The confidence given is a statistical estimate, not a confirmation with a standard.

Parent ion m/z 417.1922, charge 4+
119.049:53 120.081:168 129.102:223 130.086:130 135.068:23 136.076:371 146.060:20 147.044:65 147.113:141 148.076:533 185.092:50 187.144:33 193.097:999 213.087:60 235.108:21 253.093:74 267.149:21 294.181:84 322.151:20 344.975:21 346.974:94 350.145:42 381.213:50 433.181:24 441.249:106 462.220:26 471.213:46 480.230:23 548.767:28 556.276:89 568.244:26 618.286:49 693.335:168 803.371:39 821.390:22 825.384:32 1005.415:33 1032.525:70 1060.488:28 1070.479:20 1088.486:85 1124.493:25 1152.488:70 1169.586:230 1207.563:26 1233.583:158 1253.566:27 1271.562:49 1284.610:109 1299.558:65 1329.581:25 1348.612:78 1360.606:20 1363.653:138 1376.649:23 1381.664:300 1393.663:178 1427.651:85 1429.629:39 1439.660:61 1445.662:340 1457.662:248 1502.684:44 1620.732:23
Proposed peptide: (cam)-YPDHM(ox)KQHDFFK (outside chance, 35%) or YPDH(cam)M(ox)KQHDFFK (outside chance, 15%) or YPD(cam)HM(ox)KQHDFFK (outside chance, 15%)
Same sequence; the site is what is uncertain.
Measured neutral mass: 1664.740 Da
Explained peaks, taking the likeliest candidate: [(147.113, "y1"), (294.181, "y2"), (441.249, "y3"), (556.276, "y4"), (693.335, "y5"), (821.390, "y6"), (548.767, "y8++"), (1233.583, "y9"), (1348.612, "y10"), (1445.662, "y11"), (129.102, "y1-H2O"), (130.086, "y1-NH3"), (1032.525, "y8-CH4SO"), (1169.586, "y9-CH4SO"), (1284.610, "y10-CH4SO"), (1381.664, "y11-CH4SO"), (1427.651, "y11-H2O"), (193.097, "a1"), (185.092, "internal-PD-CO"), (213.087, "internal-PD"), (253.093, "internal-DH"), (350.145, "internal-PDH"), (120.081, "imm. F"), (136.076, "imm. Y")]

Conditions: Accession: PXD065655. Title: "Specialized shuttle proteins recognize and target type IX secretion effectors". Species sampled: Flavobacterium johnsoniae. Sample conditions: strain: CJ1827 (streptomycin-resistant derivative of ATCC 17061); material: cell lysate; medium: Casitone Yeast Extract (CYE); extract: anti-GFP co-immunoprecipitation after DSSO cross-linking. Protein cleavage by trypsin. Source instrument: Q Exactive Plus. Processing: isotope clusters collapsed and converted to charge 1; other peaks left as measured.